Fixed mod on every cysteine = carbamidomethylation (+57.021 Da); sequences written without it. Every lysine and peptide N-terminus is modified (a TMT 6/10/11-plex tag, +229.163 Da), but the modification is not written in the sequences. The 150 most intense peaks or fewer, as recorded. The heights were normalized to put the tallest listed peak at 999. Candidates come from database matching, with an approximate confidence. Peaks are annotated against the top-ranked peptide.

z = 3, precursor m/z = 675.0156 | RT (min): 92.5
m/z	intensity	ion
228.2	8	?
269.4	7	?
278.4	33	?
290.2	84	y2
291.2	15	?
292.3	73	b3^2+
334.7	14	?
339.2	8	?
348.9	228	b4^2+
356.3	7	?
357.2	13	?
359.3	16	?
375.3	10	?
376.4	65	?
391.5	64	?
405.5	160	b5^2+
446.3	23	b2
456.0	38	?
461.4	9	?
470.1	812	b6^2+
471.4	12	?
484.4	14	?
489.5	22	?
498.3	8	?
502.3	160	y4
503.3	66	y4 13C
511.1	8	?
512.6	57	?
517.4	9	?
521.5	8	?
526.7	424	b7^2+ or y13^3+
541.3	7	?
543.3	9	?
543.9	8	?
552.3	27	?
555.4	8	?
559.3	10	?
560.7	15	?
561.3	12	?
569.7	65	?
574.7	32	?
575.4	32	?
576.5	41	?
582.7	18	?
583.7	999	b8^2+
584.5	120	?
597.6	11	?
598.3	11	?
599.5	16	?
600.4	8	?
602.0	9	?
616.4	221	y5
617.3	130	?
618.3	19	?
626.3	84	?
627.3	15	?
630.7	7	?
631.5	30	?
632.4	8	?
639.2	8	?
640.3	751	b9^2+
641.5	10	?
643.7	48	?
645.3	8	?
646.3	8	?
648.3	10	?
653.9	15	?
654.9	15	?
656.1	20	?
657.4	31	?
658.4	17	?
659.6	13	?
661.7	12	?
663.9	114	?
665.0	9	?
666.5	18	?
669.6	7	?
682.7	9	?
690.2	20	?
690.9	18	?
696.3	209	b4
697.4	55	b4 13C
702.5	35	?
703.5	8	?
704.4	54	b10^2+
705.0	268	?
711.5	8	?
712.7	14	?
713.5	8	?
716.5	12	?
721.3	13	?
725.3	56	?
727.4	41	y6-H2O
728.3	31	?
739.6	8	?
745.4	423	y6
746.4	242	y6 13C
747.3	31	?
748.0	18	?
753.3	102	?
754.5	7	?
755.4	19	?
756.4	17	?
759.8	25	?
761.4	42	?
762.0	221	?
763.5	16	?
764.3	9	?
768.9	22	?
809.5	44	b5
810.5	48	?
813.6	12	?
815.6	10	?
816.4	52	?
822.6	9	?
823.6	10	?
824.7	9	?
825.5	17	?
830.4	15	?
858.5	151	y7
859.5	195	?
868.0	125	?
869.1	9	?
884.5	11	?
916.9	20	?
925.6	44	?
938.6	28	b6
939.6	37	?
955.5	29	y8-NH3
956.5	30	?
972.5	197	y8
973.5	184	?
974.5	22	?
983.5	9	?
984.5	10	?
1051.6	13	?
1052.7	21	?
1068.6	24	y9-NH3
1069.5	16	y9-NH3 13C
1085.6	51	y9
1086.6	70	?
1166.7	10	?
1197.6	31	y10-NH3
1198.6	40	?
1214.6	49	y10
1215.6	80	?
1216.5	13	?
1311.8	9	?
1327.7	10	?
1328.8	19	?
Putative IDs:
#1 ESHLIELNIENPDDR 99%
Mods: only the fixed ones
Chemical formula: C83[13C]4H140N23[15N]O31
Error: +1.4 ppm
Bonds covered: 11 of 14
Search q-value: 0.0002
Precursor neutral mass: 2022.025 Da
Residues whose order the peaks leave open: E1-S2, P12-D13, D14-R15

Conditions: Sample source (organism): Homo sapiens. Sample conditions: run type: fraction series; strain: Jurkat; material: cells; health: T-cell acute lymphoblastic leukemia cell line; time: 4 hours; tmt channels: vehicle (DMSO) x3, ALV1 1 µM, ALV2 1 µM; fraction: 20. Proteins were subjected to digestion with trypsin. The measurements used Orbitrap Fusion Lumos as the mass spectrometer and CID for fragmentation. Fragment m/z values are accurate only to about 0.5.